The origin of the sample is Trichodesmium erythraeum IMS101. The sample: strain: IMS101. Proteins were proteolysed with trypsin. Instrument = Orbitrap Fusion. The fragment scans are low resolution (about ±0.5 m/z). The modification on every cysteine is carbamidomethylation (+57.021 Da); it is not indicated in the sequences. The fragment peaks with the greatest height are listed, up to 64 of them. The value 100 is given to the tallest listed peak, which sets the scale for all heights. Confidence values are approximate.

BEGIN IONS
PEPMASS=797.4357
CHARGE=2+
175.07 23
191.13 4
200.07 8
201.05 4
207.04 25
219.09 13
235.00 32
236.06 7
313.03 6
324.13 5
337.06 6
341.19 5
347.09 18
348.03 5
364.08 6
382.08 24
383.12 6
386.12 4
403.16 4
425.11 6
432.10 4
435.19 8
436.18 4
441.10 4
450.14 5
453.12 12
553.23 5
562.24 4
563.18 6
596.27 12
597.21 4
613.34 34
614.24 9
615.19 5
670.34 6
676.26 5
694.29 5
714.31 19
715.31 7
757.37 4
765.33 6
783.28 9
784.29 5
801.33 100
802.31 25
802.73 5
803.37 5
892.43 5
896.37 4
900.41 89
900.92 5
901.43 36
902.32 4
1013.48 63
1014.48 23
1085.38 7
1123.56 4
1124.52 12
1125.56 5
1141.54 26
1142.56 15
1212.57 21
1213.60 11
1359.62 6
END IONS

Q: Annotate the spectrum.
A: 801.33: y7, 900.41: y8, 1013.48: y9, 613.34: y5, 235.00: b2, 1141.54: y10, 802.31: y7 iso1, 207.04: a2, 382.08: b3, 1014.48: y9 iso1, 175.07: y1, 1212.57: y11, 714.31: y6, 1142.56: y10 iso1, 453.12: b4, 1124.52: y10-NH3, 596.27: y5-NH3, 1213.60: y11 iso1, 614.24: y5 iso1, 783.28: y7-H2O, 435.19: b4-H2O, 715.31: y6 iso1, 383.12: b3 iso1, 1359.62: y12, 425.11: a4, 765.33: a7, 364.08: b3-H2O, 563.18: b5-H2O, 553.23: a5, 676.26: b6-H2O, 694.29: b6, 1125.56: y10-NH3 iso1, 386.12: y3-NH3, 597.21: y5-NH3 iso1, 1123.56: y10-H2O, 403.16: y3

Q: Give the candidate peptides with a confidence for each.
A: SFFAQLVSTPILDR
Reliability: 99%

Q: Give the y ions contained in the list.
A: y1, y3, y5, y6, y7, y8, y9, y10, y11 and y12.

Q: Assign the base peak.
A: At m/z 801.33 the ion is y7, which denotes the last 7 residues (STPILDR), charge 1+.

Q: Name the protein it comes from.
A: Alpha/beta hydrolase fold (Tery_3663, Q10YE9), residues 152 to 165.

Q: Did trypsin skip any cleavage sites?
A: There are none.